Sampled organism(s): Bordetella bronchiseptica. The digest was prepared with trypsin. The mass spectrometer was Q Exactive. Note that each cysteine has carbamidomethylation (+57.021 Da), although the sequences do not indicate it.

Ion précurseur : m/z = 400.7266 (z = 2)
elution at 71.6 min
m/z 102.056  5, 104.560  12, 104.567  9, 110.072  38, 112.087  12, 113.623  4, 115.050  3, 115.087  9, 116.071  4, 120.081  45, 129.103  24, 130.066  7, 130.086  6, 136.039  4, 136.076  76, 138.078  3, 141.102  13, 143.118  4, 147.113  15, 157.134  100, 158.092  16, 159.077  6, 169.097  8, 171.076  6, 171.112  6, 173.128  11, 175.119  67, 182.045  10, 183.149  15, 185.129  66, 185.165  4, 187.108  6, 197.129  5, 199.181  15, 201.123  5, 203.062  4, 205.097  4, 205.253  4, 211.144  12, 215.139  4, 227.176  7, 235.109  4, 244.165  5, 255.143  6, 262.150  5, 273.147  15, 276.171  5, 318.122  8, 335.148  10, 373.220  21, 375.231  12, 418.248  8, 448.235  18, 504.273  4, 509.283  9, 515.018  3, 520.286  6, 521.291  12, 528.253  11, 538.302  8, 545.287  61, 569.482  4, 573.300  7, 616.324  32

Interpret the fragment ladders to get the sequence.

Given a precursor m/z of 400.7266 and a charge of 2+, the neutral mass equals 799.439 Da.

From the C-terminus, the y series, with water plus one proton (19.018) as its origin:
y1 175.119: +156.101 = R
y2 335.148: +160.029 = C(+57.02)
y3 448.235: +113.087 = L/I
y4 545.287: +97.052 = P
y5 616.324: +71.037 = A
Intact peptide (MH+) less the final y ion: 184.12 = a gap consistent with A + L/I

Reading, N- to C-terminus: (184.12 Da)APLCR (unresolved stretches are given as masses). Any L could be I.

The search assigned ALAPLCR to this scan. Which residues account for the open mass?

Gap 184.12 -> AL (184.121)
Whole peptide: calculated 799.437 Da, measured 799.439.

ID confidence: near certain, 98%
Peak identities: imm R-NH3 112.087, int. AP-CO 141.102, a_2+ 157.134, y_1-NH3+ 158.092, int. AP 169.097, y_1+ 175.119, int. PL-CO 183.149, b_2+ 185.129, int. PL 211.144, y_4++ 273.147, y_2-NH3+ 318.122, y_2+ 335.148, y_3+ 448.235, y_4+ 545.287, y_5+ 616.324